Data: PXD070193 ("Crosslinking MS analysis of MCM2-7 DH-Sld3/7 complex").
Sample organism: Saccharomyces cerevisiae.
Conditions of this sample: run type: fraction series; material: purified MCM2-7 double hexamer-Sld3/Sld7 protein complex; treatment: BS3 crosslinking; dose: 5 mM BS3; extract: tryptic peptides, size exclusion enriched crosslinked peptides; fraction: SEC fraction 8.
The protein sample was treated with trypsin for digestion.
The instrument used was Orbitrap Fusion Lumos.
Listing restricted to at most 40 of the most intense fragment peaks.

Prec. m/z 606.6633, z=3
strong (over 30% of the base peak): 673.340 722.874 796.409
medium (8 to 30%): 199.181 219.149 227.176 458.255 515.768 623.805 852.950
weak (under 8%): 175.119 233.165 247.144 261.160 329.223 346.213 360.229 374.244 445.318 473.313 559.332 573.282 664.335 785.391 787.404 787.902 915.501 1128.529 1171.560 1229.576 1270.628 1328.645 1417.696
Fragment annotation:
y1 +R	175.119
y4 +IRD	559.332
y7 +INE	915.501
y7++	458.255
y8++ +D	515.768
y9++ +D	573.282
y10++ +T	623.805
y11++ +V	673.340
y12++ +V	722.874
y13++ +F	796.409
y14++ +L	852.950
b2 +LL	227.176
b3 +F	374.244
b4 +V	473.313
y6-NH3	785.391
y9-NH3	1128.529
y10-NH3	1229.576
y11-NH3	1328.645
y11-H2O++	664.335
y13-H2O++	787.404
y13-NH3++	787.902
a2	199.181
a4	445.318
internal FV-CO	219.149
internal LF-CO	233.165
internal FV	247.144
internal LF	261.160
internal FVV	346.213
internal LFV	360.229
Call: LLFVVTDDINEIRDR
Probability: 99%
Other candidates: nothing close
PTMs: none
Calculated mass: 1816.9683 Da
Precursor mass error: -0.1 ppm
Backbone bonds with an ion: 10 of 14
Organism: Saccharomyces cerevisiae
Precursor neutral mass: 1816.968 Da
Peptide ends: one end was not made by the enzyme
Residues the ladder does not order: I9-E11, I12-D14